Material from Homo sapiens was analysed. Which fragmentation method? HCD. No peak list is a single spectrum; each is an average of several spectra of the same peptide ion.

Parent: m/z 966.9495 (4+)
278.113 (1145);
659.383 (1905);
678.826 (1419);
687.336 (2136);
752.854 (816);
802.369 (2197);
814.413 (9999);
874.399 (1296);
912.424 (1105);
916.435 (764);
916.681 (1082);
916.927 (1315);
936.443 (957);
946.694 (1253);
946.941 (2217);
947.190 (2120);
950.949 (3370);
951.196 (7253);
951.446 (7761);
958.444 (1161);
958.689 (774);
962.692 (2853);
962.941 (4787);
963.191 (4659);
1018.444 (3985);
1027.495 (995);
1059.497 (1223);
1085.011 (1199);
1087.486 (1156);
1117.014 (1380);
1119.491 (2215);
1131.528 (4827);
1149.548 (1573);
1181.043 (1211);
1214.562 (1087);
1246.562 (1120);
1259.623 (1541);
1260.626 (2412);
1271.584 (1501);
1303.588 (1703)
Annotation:
659.383	y5
678.826	b12-NH3++
687.336	b6
752.854	b13++
802.369	b7
814.413	y12++
874.399	b15++
916.435	y29++++
916.681	y29++++ M+1
916.927	y29++++ M+2
936.443	y14++
950.949	precursor-CH4SO++++
951.196	precursor-CH4SO++++ M+1
951.446	precursor-CH4SO++++ M+2
962.692	precursor-NH3++++
962.941	precursor-NH3++++ M+1
963.191	precursor-NH3++++ M+2
1018.444	b9
1027.495	y16-CH4SO++
1059.497	y16++
1085.011	y17-CH4SO++
1117.014	y17++
1119.491	b19++
1131.528	b10
1181.043	y18++
1214.562	y19-CH4SO++
1246.562	y19++
1259.623	b11
1271.584	y20-CH4SO++
1303.588	y20++
Peptide: SDQSRLDSELKNMQDM[Oxidation]VEDYRNKYEDEINKR
Chance of being right: 0.90
Matched intensity: 84% | Cleavages seen: 13 of 30 | Protein: Keratin, type II cytoskeletal 1 (KRT1, P04264) | Protein's organism: Homo sapiens | Order taken from the database: S1-D2, Q3-L6, S8-E9, M16-V17, E18-D19, Y20-D26, E27-R31